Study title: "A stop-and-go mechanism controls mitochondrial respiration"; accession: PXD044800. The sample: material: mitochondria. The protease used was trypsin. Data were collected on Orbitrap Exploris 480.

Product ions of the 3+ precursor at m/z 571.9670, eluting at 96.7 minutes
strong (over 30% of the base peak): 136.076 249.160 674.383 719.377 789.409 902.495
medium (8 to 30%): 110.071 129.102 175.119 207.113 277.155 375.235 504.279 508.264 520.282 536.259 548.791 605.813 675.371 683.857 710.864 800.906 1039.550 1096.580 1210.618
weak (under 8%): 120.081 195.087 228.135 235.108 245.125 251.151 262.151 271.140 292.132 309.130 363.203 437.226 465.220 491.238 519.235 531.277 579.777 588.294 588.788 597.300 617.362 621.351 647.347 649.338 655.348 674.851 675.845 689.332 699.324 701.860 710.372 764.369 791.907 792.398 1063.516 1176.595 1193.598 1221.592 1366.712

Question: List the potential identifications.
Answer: IYAGVNGHLDGIELSR
Assignment confidence: 99%

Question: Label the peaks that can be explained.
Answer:
136.076: Imm-Y
249.160: a(2)
719.377: y(14)^2
902.495: y(8)
789.409: y(7)
674.383: y(6)
683.857: y(13)^2
605.813: b(12)^2
277.155: b(2)
1096.580: y(10)
800.906: y(15)^2
1210.618: b(12)
520.282: y(9)^2
710.864: y(14)-NH3^2
1039.550: y(9)
110.071: Imm-H
504.279: b(5)
175.119: y(1)
375.235: y(3)
548.791: y(10)^2
207.113: int(YA-CO)
710.372: y(14)-H2O^2
235.108: int(YA)
792.398: y(15)-NH3^2
655.348: y(12)^2
262.151: y(2)
597.300: b(12)-NH3^2
195.087: int(GH)
309.130: int(NGH)
617.362: y(5)
228.135: int(AGV)
1193.598: b(12)-NH3
251.151: int(HL)
245.125: y(2)-NH3
1366.712: y(13)
791.907: y(15)-H2O^2
674.851: y(13)-H2O^2
271.140: int(GVN)

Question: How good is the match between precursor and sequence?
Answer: Against the calculated m/z of 571.9688, the error is -3.2 ppm.